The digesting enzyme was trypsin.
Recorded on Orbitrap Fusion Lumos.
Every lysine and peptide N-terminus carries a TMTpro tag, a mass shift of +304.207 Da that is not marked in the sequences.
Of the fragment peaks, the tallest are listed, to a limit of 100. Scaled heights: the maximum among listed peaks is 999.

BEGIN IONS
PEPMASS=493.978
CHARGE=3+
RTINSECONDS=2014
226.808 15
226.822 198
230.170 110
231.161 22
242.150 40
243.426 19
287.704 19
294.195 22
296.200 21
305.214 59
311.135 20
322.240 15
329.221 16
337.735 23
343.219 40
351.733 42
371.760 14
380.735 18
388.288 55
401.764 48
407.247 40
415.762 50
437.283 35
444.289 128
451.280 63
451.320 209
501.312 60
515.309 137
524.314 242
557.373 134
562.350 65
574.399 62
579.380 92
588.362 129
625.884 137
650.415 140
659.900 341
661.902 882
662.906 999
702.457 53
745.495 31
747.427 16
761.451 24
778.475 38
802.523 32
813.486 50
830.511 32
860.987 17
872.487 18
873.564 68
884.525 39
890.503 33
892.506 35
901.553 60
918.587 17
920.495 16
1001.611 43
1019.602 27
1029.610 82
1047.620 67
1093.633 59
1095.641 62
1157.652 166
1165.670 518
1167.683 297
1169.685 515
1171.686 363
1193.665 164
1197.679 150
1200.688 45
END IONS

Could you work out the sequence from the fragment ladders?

The uncharged mass of the precursor at m/z 493.978 (3+) is 1478.912 Da.

y-ion ladder, read starting at the C-terminus, from H2O plus a proton (19.018):
y1 451.320: +432.302 = K(+304.21)
y2 579.380: +128.060 = Q
y3 650.415: +71.035 = A
y4 778.475: +128.060 = Q
Remainder from the last y ion to MH+: 701.44 = a stretch of undetermined residues

b ladder from the N-terminus, baseline proton = 1.007:
b2 574.399: +573.392 = a gap, perhaps L/I + R, after taking off the terminal +304.21
b3 702.457: +128.058 = Q
b4 830.511: +128.054 = Q
b5 901.553: +71.042 = A
b6 1029.610: +128.057 = Q
Gap from the last b ion to MH+ - H2O: 432.30 = K(+304.21)

Partial sequence: <573.392>QQAQK.

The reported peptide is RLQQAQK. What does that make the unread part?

573.392 Da is (+304.21)-RL, whose residues add up to 573.392.
Total: 1478.918 Da calculated, 1478.912 Da from the precursor.

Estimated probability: 95%
Fragment assignments: 451.320 = y1, 579.380 = y2, 650.415 = y3, 778.475 = y4, 231.161 = b1++, 574.399 = b2, 287.704 = b2++, 702.457 = b3, 351.733 = b3++, 830.511 = b4, 415.762 = b4++, 901.553 = b5, 451.280 = b5++, 1029.610 = b6, 515.309 = b6++, 562.350 = y2-NH3, 761.451 = y4-NH3, 557.373 = b2-NH3, 343.219 = b3-NH3++, 813.486 = b4-NH3, 407.247 = b4-NH3++, 884.525 = b5-NH3, 802.523 = a4, 873.564 = a5, 1001.611 = a6, 305.214 = cleaved tag